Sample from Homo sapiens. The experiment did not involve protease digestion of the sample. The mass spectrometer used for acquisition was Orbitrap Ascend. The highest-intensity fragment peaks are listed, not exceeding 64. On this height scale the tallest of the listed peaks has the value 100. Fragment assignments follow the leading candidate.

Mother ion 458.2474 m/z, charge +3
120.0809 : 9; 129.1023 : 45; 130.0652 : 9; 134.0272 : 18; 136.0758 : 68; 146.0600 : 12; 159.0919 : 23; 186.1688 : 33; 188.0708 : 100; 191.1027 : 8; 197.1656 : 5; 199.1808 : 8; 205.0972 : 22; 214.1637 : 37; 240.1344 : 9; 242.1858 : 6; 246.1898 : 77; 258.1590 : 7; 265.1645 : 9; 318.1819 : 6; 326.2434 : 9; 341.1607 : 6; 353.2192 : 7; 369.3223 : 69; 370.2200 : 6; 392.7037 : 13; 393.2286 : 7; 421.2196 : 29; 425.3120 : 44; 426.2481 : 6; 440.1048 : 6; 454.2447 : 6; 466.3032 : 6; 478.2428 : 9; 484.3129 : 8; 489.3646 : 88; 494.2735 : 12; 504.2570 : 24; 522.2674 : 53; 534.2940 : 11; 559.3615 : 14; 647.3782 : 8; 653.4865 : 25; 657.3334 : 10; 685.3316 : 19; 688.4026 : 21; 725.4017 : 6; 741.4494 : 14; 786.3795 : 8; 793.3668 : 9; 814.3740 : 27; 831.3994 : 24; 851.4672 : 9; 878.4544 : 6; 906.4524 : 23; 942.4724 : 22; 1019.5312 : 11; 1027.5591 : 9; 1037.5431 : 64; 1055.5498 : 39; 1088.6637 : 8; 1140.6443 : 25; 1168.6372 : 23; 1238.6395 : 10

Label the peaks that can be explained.
y1 = 205.0972 | y2 = 318.1819 | y4 = 559.3615 | y5 = 688.4026 | y6 = 851.4672 | b2 = 258.1590 | b3 = 421.2196 | b4 = 522.2674 | b5 = 685.3316 | b6 = 814.3740 | b7 = 942.4724 | b8 = 1055.5498 | b9 = 1168.6372 | b4-18 = 504.2570 | b8-18 = 1037.5431 | a3 = 393.2286 | a4 = 494.2735 | a5 = 657.3334 | a6 = 786.3795 | a8 = 1027.5591 | a9 = 1140.6443 | EKLL internal = 484.3129 | YEKL internal = 534.2940 | Y immonium = 136.0758 | W immonium = 159.0919

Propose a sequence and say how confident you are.
RTYTYEKLLW
Match confidence: 99%
Other possibilities: none found

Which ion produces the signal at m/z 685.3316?
At m/z 685.3316: b5, corresponding to the first 5 residues (RTYTY), charge 1+.

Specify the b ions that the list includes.
b2, b3, b4, b5, b6, b7, b8 and b9.